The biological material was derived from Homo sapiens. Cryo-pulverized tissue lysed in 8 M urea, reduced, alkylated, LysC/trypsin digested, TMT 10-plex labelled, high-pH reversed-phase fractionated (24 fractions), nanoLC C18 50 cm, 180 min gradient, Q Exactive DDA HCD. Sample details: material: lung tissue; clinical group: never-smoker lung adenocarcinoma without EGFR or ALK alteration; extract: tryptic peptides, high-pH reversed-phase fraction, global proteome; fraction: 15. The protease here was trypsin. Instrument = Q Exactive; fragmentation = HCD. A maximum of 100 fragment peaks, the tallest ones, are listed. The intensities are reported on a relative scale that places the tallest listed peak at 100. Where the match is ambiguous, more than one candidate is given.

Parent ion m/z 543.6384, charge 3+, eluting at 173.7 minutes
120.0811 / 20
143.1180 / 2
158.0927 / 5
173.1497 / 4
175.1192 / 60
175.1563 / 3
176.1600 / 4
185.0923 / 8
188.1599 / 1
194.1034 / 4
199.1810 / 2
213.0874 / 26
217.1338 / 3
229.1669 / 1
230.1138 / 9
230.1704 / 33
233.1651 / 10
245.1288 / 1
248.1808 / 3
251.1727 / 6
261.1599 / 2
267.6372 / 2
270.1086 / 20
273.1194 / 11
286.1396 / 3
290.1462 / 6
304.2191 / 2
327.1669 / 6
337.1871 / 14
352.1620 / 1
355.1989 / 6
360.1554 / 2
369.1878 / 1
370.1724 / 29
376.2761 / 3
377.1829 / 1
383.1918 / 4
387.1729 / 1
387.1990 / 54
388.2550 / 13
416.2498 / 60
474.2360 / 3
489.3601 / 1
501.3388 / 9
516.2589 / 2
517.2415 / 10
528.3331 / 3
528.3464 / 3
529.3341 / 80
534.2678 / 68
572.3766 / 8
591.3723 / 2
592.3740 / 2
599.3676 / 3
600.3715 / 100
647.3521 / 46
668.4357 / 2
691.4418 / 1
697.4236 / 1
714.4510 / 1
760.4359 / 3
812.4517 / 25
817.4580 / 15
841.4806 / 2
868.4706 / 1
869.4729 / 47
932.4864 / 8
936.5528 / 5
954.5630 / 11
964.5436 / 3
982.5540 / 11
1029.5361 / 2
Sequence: [+229.1629]-WLAPDGLIFPDR (confidence 0.99)
PTMs: a TMT 6/10/11-plex tag on the N-terminus; Formula: C75[13C]4H118N17[15N]O19; Error: +0.5 ppm; Bond coverage: 11 of 11; Protein's organism: Homo sapiens; Observed mass: 1627.893 Da; Residues whose order the peaks leave open: none
Peaks accounted for:
120.0811,imm(F)
158.0927,y1-NH3
175.1192,y1
185.0923,PD-CO internal
194.1034,y3^2
213.0874,PD internal
217.1338,FP-CO internal
230.1704,cleaved tag
233.1651,IF-CO internal
245.1288,FP internal
261.1599,IF internal
267.6372,y4^2
270.1086,PDG internal
273.1194,y2-NH3
286.1396,DGL internal
290.1462,y2
360.1554,FPD internal
369.1878,y3-H2O
370.1724,y3-NH3
383.1918,PDGL internal
387.1990,y3
388.2550,a1
416.2498,b1
501.3388,a2
516.2589,y4-H2O
517.2415,y4-NH3
529.3341,b2
534.2678,y4
572.3766,a3
600.3715,b3
647.3521,y5
697.4236,b4
760.4359,y6
812.4517,b5
817.4580,y7
841.4806,a6
869.4729,b6
932.4864,y8
954.5630,a7
964.5436,b7-H2O
982.5540,b7
1029.5361,y9